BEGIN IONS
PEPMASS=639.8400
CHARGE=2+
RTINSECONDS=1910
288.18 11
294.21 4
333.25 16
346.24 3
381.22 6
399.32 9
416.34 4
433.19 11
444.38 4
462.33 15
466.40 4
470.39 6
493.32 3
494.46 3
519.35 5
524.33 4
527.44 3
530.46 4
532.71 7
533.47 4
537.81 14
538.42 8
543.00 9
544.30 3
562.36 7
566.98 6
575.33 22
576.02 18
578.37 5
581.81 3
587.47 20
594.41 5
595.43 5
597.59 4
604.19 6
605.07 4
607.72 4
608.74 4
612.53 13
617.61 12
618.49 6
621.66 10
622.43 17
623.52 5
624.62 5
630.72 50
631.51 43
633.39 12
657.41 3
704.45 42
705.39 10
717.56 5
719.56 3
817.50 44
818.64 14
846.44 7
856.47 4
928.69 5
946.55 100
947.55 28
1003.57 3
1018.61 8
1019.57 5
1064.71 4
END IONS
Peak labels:
m/z 433.19: y4
m/z 562.36: y5 +E
m/z 633.39: y6 +A
m/z 704.45: y7 +A
m/z 817.50: y8 +I
m/z 946.55: y9 +E
m/z 537.81: y10^2+ +K
m/z 333.25: b2 +[Carbamidomethyl]-FK
m/z 462.33: b3 +E
m/z 575.33: b4 +I
m/z 717.56: b6 +AA
m/z 846.44: b7 +E
m/z 288.18: y3-NH3
m/z 416.34: y4-NH3
m/z 544.30: y5-H2O
m/z 444.38: b3-H2O
m/z 1003.57: a9
m/z 630.72: precursor-H2O^2+
m/z 705.39: y7 isotope
m/z 818.64: y8 isotope
m/z 947.55: y9 isotope
Suggested sequence: [Carbamidomethyl]-FKEIAAEQGTK 0.85; or anything else 0.15
Elemental formula: C56H91N15O19
Monoisotopic mass: 1277.6616 Da
Precursor mass error: +3.0 ppm
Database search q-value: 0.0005
Neutral mass: 1277.665 Da
Order not fixed by the main ion series: Q8-K11

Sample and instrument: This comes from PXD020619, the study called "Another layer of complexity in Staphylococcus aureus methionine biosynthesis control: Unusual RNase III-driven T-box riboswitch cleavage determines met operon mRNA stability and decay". Biological source: Staphylococcus aureus subsp. aureus str. Newman. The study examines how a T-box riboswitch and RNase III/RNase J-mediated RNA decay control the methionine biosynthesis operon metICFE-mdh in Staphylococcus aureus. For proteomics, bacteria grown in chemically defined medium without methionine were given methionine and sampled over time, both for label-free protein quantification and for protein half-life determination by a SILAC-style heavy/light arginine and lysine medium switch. Proteins were cut into peptides with trypsin. Fragmentation = CID. The fragment scans are low resolution (about ±0.5 m/z).